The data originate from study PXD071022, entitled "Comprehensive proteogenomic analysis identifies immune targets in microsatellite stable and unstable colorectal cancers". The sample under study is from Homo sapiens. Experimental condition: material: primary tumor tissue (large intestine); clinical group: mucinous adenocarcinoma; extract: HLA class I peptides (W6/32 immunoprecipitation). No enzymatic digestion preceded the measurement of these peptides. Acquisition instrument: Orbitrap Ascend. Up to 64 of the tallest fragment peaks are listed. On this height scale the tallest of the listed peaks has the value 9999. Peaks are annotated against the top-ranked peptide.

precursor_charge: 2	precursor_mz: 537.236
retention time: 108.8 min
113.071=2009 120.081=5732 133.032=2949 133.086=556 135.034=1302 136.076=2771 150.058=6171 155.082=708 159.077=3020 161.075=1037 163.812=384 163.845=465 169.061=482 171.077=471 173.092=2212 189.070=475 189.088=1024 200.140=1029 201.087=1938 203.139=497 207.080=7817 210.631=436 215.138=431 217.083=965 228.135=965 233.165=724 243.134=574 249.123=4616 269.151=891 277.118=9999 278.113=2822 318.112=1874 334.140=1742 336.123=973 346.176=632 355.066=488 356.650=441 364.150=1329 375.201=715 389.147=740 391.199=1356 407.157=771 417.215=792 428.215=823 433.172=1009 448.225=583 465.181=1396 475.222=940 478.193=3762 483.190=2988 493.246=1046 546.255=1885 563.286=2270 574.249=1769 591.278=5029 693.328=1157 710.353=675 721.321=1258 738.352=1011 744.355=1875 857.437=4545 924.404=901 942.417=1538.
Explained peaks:
- internal FE, 277.118
- y(2), 207.080
- y(1), 150.058
- imm. F, 120.081
- b(5), 591.278
- internal FE-28, 249.123
- b(4), 478.193
- y(4), 483.190
- internal YN, 278.113
- imm. Y, 136.076
- a(5), 563.286
- a(2), 173.092
- b(2), 201.087
- y(3)-18, 318.112
- b(5)-17, 574.249
- internal FEG, 334.140
- y(4)-18, 465.181
- internal YNI, 391.199
- b(3), 364.150
- b(6)-17, 721.321
- internal NI-28, 200.140
- b(6), 738.352
- y(3), 336.123
- internal NI, 228.135
- b(8), 924.404
- internal EYN, 407.157
- internal EYN-18, 389.147
- internal NIF, 375.201
- a(6), 710.353
- y(2)-18, 189.070
Shortlist:
  AEYNIFEGM (firm, 99%)
Modified residues: none | Molecular formula: C48H68N10O16S | Bond coverage: 7 of 8 | Protein match: Dihydropyrimidinase-related protein 3 (DPYSL3, Q14195) | Position in protein: 429-437 | Taxon: Homo sapiens